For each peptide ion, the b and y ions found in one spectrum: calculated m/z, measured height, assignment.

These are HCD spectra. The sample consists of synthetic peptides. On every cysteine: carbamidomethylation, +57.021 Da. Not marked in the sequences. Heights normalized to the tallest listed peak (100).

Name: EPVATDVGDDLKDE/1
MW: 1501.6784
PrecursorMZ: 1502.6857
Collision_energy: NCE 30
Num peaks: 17
391.182 48 y3
397.208 13 b4
504.266 38 y4
613.283 35 b6
619.293 39 y5
712.351 43 b7
734.320 15 y6
791.342 93 y7
884.400 19 b9
890.410 100 y8
999.427 44 b10
1005.437 35 y9
1106.485 35 y10
1112.511 17 b11
1177.522 65 y11
1355.633 36 b13
1373.643 38 y13

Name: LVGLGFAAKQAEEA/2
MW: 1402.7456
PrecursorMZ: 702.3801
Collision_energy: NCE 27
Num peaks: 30
213.160 67 b2
219.098 24 y2
270.181 100 b3
348.140 8 y3
383.265 20 b4
419.177 3 y4
440.287 9 b5
493.295 4 b10 2+
511.251 1 y10 2+
528.814 7 b11 2+
547.236 7 y5
567.793 1 y11 2+
587.355 9 b6
593.335 14 b12 2+
596.304 5 y12 2+
645.838 5 y13 2+
657.856 19 b13 2+
658.392 13 b7
675.331 25 y6
746.368 36 y7
817.405 45 y8
857.524 5 b9
964.473 25 y9
985.583 10 b10
1021.495 85 y10
1056.620 19 b11
1134.579 9 y11
1185.663 30 b12
1191.600 62 y12
1290.669 3 y13

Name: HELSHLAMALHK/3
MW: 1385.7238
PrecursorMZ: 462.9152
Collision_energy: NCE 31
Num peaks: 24
147.113 35 y1
267.109 29 b2
284.172 52 y2
302.646 100 b5 2+
359.188 47 b6 2+
380.193 13 b3
392.231 4 y7 2+
394.706 71 b7 2+
397.256 11 y3
460.226 36 b8 2+
467.225 43 b4
468.293 17 y4
495.745 44 b9 2+
552.287 3 b10 2+
599.333 38 y5
604.284 74 b5
670.370 75 y6
717.368 5 b6
783.455 25 y7
788.405 10 b7
919.445 4 b8
990.483 19 b9
1007.545 3 y9
1103.567 12 b10

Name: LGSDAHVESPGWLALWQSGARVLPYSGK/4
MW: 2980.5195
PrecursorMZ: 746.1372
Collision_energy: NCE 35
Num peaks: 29
147.113 49 y1
171.113 22 b2
204.134 39 y2
291.166 63 y3
454.230 12 y4
525.746 14 b11 2+
551.282 100 y5
567.817 10 y11 2+
581.268 29 b6
631.846 24 y12 2+
664.366 14 y6
675.328 13 b13 2+
680.336 40 b7
724.886 70 y13 2+
773.394 11 b22 3+
781.428 37 y14 2+
809.379 31 b8
816.946 56 y15 2+
843.440 10 b24 3+
873.489 18 y16 2+
896.411 48 b9
966.528 12 y17 2+
1047.595 11 y10
1050.485 55 b11
1134.627 55 y11
1236.564 25 b12
1262.685 28 y12
1264.656 12 b24 2+
1448.765 18 y13

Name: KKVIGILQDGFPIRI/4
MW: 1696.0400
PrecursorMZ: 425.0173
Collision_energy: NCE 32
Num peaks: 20
129.102 8 b2 2+
132.102 4 y1
249.674 31 y4 2+
257.197 1 b2
288.203 7 y2
320.231 2 b6 2+
323.208 2 y5 2+
356.266 1 b3
376.773 7 b7 2+
401.287 13 y3
440.803 5 b8 2+
469.350 3 b4
498.340 100 y4
526.371 3 b5
526.827 4 b10 2+
639.455 10 b6
645.408 3 y5
702.430 2 y6
752.539 4 b7
817.457 1 y7

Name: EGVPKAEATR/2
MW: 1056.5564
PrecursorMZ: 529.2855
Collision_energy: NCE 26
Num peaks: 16
175.119 3 y1
187.071 14 b2
286.140 8 b3
338.193 1 y6 2+
347.204 3 y3
383.193 1 b4
386.719 100 y7 2+
436.253 5 y8 2+
464.764 12 y9 2+
476.246 3 y4
547.283 12 y5
582.325 1 b6
675.378 4 y6
711.367 1 b7
772.431 53 y7
883.452 1 b9

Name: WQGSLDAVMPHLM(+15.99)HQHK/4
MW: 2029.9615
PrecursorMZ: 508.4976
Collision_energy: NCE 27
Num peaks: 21
147.113 4 y1
284.172 4 y2
315.145 11 b2
348.512 5 y8 3+
392.192 4 y9 3+
425.215 3 y10 3+
459.199 6 b4
473.737 27 y7 2+
522.264 100 y8 2+
572.283 5 b5
587.784 76 y9 2+
637.318 41 y10 2+
672.837 36 y11 2+
687.310 16 b6
696.325 5 y5
730.350 37 y12 2+
758.347 11 b7
786.892 3 y13 2+
809.409 5 y6
857.415 5 b8
1043.520 4 y8

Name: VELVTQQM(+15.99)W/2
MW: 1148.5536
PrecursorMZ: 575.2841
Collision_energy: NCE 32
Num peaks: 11
205.097 42 y1
229.118 100 b2
342.202 54 b3
352.133 30 y2
441.271 11 b4
480.191 12 y3
542.318 4 b5
670.377 5 b6
709.297 8 y5
798.436 8 b7
945.471 9 b8

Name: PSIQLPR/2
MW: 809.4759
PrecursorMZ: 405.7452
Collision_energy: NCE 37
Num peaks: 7
175.119 23 y1
185.092 26 b2
272.172 30 y2
385.256 14 y3
513.314 40 y4
626.398 34 y5
713.430 100 y6

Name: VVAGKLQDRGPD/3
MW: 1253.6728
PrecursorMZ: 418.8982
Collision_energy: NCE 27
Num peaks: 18
134.045 1 y1
199.144 10 b2
231.098 2 y2
270.181 1 b3
288.119 1 y3
327.203 1 b4
400.698 1 y7 2+
444.220 3 y4
464.746 8 y8 2+
493.257 14 y9 2+
528.775 100 y10 2+
559.247 5 y5
578.309 29 y11 2+
687.306 11 y6
800.390 15 y7
928.485 1 y8
985.506 1 y9
1056.543 1 y10

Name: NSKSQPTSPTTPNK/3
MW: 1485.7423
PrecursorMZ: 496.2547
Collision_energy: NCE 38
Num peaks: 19
147.113 7 y1
202.082 6 b2
261.156 14 y2
273.138 1 b5 2+
329.182 20 y6 2+
330.177 4 b3
358.208 100 y3
372.188 2 b7 2+
417.209 7 b4
459.256 23 y4
464.230 1 b9 2+
471.748 1 y9 2+
545.268 32 b5
560.304 16 y5
657.357 48 y6
744.389 26 y7
830.400 1 b8
845.436 6 y8
942.489 3 y9